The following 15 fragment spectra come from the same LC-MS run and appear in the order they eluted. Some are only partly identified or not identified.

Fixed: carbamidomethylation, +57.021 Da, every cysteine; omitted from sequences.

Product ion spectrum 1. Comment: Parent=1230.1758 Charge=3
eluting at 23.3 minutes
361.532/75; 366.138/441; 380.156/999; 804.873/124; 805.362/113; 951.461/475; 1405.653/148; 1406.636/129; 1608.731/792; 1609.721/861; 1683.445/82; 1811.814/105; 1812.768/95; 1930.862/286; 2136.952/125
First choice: not identified

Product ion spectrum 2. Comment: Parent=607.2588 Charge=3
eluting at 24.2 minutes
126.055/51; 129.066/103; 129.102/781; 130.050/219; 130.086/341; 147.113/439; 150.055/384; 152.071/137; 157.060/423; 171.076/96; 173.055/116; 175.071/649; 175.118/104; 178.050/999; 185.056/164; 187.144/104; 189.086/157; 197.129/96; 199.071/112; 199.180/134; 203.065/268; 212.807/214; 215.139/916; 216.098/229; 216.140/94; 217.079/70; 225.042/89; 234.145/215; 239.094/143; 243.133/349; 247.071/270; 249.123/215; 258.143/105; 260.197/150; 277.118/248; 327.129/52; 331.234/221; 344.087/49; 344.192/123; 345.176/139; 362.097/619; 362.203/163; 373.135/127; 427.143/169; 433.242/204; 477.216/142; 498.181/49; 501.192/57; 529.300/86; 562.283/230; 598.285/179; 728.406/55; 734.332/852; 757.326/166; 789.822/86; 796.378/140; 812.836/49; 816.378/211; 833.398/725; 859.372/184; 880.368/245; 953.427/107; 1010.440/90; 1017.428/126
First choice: LESQEDTHGDDM(+15.99)DALK, 90%
Chemical formula: C72H114N20O33S
Matched intensity: 27%
Order not shown by the fragments: L1-E2, S3-T7, G9-D13
Marked peaks: 147.113 [y1+], 260.197 [y2+], 331.234 [y3+], 880.368 [y8+], 1017.428 [y9+], 243.133 [b2+], 129.102 [y1-H2O+], 130.086 [y1-NH3+], 529.300 [y5-CH4SO+], 816.378 [y8-CH4SO+], 953.427 [y9-CH4SO+], 215.139 [a2+], 216.140 [a2+ isotope]

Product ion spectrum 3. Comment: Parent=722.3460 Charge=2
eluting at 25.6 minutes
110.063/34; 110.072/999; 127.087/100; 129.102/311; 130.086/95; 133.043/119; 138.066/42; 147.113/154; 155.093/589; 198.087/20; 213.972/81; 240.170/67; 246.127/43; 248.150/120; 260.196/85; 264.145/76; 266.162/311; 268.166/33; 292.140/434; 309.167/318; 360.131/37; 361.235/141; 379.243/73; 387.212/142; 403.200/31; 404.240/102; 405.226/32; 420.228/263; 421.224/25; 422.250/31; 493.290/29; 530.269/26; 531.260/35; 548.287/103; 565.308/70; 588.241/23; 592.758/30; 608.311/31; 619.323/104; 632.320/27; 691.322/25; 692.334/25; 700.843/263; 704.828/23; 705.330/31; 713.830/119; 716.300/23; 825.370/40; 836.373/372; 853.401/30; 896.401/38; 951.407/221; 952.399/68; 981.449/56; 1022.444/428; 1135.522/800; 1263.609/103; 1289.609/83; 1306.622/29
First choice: unidentified

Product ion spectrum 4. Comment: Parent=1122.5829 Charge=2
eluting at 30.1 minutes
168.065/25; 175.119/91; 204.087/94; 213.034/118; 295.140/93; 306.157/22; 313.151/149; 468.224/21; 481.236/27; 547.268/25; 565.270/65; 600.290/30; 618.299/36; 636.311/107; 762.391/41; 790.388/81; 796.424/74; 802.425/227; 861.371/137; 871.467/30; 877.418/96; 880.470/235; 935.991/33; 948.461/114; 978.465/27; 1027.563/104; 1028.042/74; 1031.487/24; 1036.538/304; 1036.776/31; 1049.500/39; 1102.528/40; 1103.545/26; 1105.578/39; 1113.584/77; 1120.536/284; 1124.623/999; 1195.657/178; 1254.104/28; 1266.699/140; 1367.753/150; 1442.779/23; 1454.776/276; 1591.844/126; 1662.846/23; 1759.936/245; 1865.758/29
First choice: TAPSQPAHSTAAPPKPTGMGAIR, 99%
Chemical formula: C96H158N30O30S
Matched intensity: 82%
Order not shown by the fragments: T1-A2, P3-Q5, P6-A7, P14-K15, P16-I22
Marked peaks: 175.119 [y1+], 802.425 [y8+], 1027.563 [y10+], 1124.623 [y11+], 1195.657 [y12+], 1266.699 [y13+], 1367.753 [y14+], 1454.776 [y15+], 1591.844 [y16+], 796.424 [y16++], 1759.936 [y18+], 880.470 [y18++], 1036.538 [y21++], 790.388 [b8+], 877.418 [b9+], 978.465 [b10+], 1049.500 [b11+], 1120.536 [b12+], 871.467 [y18-H2O++], 935.991 [y19-NH3++], 565.270 [b6-NH3+], 1031.487 [b11-H2O+], 1102.528 [b12-H2O+], 600.290 [b13-H2O++], 762.391 [a8+], 1113.584 [prec-H2O++], 295.140 [int(PSQ-H2O)], 306.157 [int(PAH)], 313.151 [int(PSQ)], 618.299 [int(PSQPAH)]

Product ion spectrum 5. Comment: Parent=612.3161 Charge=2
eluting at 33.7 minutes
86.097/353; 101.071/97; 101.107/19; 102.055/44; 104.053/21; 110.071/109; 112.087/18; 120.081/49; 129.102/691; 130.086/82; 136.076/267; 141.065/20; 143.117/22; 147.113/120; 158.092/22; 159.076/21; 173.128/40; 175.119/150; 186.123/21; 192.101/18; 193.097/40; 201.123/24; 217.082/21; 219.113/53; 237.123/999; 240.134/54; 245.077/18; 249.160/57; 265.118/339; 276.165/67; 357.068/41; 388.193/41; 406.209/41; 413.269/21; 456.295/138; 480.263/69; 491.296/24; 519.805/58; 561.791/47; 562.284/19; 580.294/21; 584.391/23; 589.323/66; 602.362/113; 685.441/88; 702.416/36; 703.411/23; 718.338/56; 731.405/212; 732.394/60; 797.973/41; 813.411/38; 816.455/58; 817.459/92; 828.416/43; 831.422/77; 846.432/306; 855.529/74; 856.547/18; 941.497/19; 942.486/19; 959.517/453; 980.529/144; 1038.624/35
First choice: TYLNSEIEVR, 75%
Marked peaks: 175.119 [y1+], 732.394 [y6+], 846.432 [y7+], 959.517 [y8+], 480.263 [y8++], 561.791 [y9++], 265.118 [b2+], 158.092 [y1-NH3+], 828.416 [y7-H2O+], 941.497 [y8-H2O+], 942.486 [y8-NH3+], 237.123 [a2+], 217.082 [int(SE)], 86.097 [imm(L/I)], 102.055 [imm(E)], 112.087 [imm(R-NH3)], 136.076 [imm(Y)]

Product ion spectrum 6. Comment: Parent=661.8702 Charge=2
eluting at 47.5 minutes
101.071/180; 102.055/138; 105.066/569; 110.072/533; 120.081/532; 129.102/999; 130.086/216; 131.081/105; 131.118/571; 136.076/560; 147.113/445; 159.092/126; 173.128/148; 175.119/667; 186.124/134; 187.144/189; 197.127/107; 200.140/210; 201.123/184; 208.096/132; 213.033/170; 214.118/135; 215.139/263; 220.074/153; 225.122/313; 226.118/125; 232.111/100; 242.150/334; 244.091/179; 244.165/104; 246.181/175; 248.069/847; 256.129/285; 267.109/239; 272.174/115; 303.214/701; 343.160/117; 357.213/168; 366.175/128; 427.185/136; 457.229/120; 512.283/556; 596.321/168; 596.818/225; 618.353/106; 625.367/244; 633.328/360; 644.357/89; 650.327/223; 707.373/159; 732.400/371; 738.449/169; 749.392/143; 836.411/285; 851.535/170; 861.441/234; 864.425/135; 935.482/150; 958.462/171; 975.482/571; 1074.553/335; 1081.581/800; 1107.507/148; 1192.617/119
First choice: not identified

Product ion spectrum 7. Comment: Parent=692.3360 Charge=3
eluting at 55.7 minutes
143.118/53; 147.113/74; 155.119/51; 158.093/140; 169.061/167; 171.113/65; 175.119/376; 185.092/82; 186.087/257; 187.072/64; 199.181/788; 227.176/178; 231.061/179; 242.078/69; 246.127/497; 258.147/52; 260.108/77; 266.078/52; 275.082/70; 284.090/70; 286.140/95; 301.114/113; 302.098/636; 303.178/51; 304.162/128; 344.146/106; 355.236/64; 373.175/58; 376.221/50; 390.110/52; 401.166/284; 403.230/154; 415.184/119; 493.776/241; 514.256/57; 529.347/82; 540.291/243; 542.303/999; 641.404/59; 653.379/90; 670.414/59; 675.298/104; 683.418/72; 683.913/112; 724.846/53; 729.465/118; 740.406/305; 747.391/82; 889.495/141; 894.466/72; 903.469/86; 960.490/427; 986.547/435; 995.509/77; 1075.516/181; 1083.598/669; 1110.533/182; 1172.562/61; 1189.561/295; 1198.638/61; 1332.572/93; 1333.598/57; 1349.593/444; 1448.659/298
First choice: IIDDAVVCNDGYSLHVER, 99%
Chemical formula: C88H139N25O31S
Matched intensity: 49%
Order not shown by the fragments: D3-V6
Marked peaks: 175.119 [y1+], 304.162 [y2+], 403.230 [y3+], 540.291 [y4+], 653.379 [y5+], 740.406 [y6+], 903.469 [y7+], 960.490 [y8+], 1075.516 [y9+], 1189.561 [y10+], 1349.593 [y11+], 675.298 [y11++], 1448.659 [y12+], 227.176 [b2+], 158.093 [y1-NH3+], 1332.572 [y11-NH3+], 199.181 [a2+], 286.140 [int(DAV)], 302.098 [int(DDA)], 344.146 [int(IDD)], 390.110 [int(CND)], 401.166 [int(DDAV)], 415.184 [int(IDDA)]

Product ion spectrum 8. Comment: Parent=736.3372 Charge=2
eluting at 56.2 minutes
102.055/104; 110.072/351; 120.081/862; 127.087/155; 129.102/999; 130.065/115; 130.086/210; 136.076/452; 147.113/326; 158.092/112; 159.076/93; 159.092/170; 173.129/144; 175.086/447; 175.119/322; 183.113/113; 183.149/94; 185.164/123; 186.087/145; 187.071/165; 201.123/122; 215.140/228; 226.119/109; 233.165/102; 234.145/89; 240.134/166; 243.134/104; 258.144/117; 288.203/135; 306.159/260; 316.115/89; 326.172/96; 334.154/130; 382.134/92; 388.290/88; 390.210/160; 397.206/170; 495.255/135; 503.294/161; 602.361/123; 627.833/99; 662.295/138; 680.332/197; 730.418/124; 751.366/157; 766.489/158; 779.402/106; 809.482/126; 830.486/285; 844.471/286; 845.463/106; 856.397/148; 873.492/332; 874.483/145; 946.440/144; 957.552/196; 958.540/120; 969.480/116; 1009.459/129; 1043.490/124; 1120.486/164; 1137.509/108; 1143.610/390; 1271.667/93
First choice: FWQDDVGQGGFSK picked at isotope +1, 90%
Chemical formula: C67H91N17O21
Matched intensity: 34%
Order not shown by the fragments: G7-Q8, G9-F11
Marked peaks: 147.113 [y1+], 234.145 [y2+], 495.255 [y5+], 680.332 [y7+], 779.402 [y8+], 390.210 [y8++], 1009.459 [y10+], 1137.509 [y11+], 662.295 [y12++], 334.154 [b2+], 129.102 [y1-H2O+], 130.086 [y1-NH3+], 1120.486 [y11-NH3+], 306.159 [a2+], 120.081 [imm(F)], 159.092 [imm(W)]

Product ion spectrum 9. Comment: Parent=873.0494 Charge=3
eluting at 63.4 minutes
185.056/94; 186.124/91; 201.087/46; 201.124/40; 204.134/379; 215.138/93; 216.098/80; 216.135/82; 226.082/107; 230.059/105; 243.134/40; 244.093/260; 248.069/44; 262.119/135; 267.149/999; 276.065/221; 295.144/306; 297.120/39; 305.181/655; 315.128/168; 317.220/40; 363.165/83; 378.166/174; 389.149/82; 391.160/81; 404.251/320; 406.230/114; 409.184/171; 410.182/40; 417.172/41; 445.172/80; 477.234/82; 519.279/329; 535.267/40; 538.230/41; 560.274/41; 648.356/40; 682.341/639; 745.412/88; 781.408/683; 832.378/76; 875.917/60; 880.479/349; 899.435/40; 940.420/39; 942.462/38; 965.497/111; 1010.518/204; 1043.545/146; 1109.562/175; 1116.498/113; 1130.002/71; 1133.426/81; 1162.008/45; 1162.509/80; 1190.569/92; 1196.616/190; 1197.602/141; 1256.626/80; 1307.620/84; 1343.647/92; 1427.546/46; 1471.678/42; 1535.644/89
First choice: FFNEAEESKDDDM(+15.99)YVVYDVTGK, 99%
Chemical formula: C115H165N25O43S
Matched intensity: 72%
Order not shown by the fragments: A5-E6, E7-S8, G21-K22
Marked peaks: 204.134 [y2+], 305.181 [y3+], 404.251 [y4+], 519.279 [y5+], 682.341 [y6+], 781.408 [y7+], 880.479 [y8+], 1043.545 [y9+], 1190.569 [y10+], 1535.644 [y13+], 832.378 [y14++], 940.420 [y16++], 1162.008 [y20++], 295.144 [b2+], 409.184 [b3+], 538.230 [b4+], 1427.546 [b12+], 186.124 [y2-H2O+], 1130.002 [y20-CH4SO++], 267.149 [a2+], 201.087 [int(EA)], 201.124 [int(VT)], 216.098 [int(NE-CO)], 216.135 [int(SK)], 226.082 [int(NE-H2O)], 244.093 [int(NE)], 262.119 [int(FN)], 297.120 [int(NEA-H2O)], 315.128 [int(NEA)], 378.166 [int(VYD)], 391.160 [int(FNE)], 477.234 [int(VVYD)], 1162.509 [y20++ isotope]

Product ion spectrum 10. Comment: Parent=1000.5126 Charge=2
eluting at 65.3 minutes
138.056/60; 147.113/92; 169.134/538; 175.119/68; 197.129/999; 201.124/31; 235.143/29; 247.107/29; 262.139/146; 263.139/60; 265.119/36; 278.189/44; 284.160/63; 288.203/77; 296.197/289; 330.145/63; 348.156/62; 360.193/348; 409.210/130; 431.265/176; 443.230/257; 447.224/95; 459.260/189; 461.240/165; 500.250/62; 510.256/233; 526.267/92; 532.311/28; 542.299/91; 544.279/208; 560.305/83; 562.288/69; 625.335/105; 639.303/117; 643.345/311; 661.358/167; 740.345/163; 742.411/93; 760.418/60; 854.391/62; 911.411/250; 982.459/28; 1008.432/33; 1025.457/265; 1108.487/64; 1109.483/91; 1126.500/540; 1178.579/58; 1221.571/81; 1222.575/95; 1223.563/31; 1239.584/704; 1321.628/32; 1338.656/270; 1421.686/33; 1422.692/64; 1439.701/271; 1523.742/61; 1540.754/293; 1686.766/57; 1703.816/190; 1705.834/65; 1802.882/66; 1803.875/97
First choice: unassigned

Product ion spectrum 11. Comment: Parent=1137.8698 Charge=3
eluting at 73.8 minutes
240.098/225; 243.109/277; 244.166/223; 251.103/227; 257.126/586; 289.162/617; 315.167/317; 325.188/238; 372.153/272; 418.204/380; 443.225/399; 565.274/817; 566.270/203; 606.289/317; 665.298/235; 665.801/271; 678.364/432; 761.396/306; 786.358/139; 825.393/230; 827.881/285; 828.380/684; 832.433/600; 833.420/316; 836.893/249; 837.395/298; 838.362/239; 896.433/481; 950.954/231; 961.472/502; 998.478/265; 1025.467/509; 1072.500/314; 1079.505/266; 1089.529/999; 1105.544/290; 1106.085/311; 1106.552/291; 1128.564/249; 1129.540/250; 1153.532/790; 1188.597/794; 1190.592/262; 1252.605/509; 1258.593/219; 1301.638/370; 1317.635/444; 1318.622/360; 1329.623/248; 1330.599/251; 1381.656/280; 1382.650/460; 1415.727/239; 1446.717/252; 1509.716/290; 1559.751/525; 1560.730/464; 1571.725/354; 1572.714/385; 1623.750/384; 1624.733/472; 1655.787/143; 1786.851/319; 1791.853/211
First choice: unknown

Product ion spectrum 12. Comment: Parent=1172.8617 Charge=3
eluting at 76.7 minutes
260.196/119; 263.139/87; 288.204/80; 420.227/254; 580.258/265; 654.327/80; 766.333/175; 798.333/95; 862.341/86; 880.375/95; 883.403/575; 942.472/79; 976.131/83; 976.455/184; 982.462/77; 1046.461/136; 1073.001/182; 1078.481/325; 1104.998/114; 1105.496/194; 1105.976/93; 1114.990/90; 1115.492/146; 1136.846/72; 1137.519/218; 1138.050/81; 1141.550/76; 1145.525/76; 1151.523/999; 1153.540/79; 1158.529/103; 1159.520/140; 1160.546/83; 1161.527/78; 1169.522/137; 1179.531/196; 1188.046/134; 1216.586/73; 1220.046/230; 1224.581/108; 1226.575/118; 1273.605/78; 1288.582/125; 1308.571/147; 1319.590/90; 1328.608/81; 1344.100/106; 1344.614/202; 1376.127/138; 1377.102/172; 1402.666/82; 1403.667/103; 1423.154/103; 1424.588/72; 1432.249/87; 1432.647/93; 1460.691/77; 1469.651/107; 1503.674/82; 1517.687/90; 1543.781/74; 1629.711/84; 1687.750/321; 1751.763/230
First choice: (+42.01)-ANM(+15.99)TDRDAIIEAYNDVRSDETPTNWCCLK, 90%
Chemical formula: C145H226N42O54S3
Matched intensity: 64%
Order not shown by the fragments: A1-D7, A8-I9, A12-D15, V16-D19, P22-T23, L28-K29
Marked peaks: 260.196 [y2+], 420.227 [y3+], 580.258 [y4+], 766.333 [y5+], 880.375 [y6+], 1078.481 [y8+], 1179.531 [y9+], 1308.571 [y10+], 883.403 [y14++], 1114.990 [y18++], 862.341 [b7+], 1046.461 [b9+], 1159.520 [b10+], 1288.582 [b11+], 1751.763 [b15+], 1104.998 [b19++], 1169.522 [b20++], 1220.046 [b21++], 1376.127 [b24++], 1161.527 [y9-H2O+], 1105.976 [y18-H2O++], 1319.590 [y22-NH3++], 1377.102 [y23-NH3++], 798.333 [b7-CH4SO+], 982.462 [b9-CH4SO+], 1141.550 [b10-H2O+], 1224.581 [b11-CH4SO+], 1687.750 [b15-CH4SO+], 1151.523 [prec-CH4SO+++], 1105.496 [b19++ isotope], 1115.492 [y18++ isotope]

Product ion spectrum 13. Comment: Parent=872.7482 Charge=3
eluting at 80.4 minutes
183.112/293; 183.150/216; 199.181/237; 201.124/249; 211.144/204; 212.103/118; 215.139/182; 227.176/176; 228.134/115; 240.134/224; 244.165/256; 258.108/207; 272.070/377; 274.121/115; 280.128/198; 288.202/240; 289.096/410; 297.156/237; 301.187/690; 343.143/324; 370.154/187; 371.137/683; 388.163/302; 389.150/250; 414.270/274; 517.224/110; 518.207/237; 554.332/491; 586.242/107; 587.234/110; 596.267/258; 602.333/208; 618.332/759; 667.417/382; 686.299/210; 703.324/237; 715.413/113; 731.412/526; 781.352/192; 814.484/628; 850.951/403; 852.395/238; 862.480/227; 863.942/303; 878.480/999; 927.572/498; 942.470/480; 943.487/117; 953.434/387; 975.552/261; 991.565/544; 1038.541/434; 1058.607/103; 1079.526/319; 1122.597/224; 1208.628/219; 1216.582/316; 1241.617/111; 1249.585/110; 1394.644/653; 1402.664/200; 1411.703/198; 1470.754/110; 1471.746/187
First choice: QCVFSVDTSNAGNNMLFIGM(+15.99)IGPK, 90%
Chemical formula: C112H178N30O36S3
Matched intensity: 47%
Order not shown by the fragments: Q1-C2, F4-N14, G19-M20, P23-K24
Marked peaks: 244.165 [y2+], 301.187 [y3+], 414.270 [y4+], 618.332 [y6+], 731.412 [y7+], 878.480 [y8+], 991.565 [y9+], 1122.597 [y10+], 289.096 [b2+], 388.163 [b3+], 554.332 [y6-CH4SO+], 667.417 [y7-CH4SO+], 814.484 [y8-CH4SO+], 927.572 [y9-CH4SO+], 1058.607 [y10-CH4SO+], 272.070 [b2-NH3+], 370.154 [b3-H2O+], 371.137 [b3-NH3+], 517.224 [b4-H2O+], 518.207 [b4-NH3+], 703.324 [b6-H2O+]

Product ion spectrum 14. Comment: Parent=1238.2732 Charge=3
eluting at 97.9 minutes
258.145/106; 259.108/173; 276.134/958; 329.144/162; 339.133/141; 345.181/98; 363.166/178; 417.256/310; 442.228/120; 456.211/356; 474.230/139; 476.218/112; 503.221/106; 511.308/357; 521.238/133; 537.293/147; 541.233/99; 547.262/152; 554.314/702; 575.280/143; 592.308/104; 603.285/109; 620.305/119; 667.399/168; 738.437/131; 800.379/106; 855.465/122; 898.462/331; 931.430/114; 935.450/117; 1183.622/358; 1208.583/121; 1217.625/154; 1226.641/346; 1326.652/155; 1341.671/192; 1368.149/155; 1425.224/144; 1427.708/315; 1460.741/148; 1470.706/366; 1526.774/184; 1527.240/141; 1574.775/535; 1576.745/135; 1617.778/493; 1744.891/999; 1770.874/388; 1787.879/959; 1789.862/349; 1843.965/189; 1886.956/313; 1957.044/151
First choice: no reliable match

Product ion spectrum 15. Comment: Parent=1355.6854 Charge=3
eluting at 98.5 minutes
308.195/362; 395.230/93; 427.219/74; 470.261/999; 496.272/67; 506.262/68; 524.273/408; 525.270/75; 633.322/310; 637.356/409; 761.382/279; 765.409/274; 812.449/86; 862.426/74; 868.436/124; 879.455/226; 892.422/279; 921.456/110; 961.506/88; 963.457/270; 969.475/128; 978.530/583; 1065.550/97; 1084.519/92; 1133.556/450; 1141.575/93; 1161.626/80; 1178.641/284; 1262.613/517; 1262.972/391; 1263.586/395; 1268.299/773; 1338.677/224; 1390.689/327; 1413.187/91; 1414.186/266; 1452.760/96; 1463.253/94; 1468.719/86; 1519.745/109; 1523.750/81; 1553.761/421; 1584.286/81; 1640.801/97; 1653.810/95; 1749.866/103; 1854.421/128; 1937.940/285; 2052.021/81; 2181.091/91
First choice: none found

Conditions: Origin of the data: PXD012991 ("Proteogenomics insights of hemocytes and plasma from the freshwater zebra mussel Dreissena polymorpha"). The sample is from Dreissena polymorpha. Digestion was done with trypsin. Acquired on Q Exactive.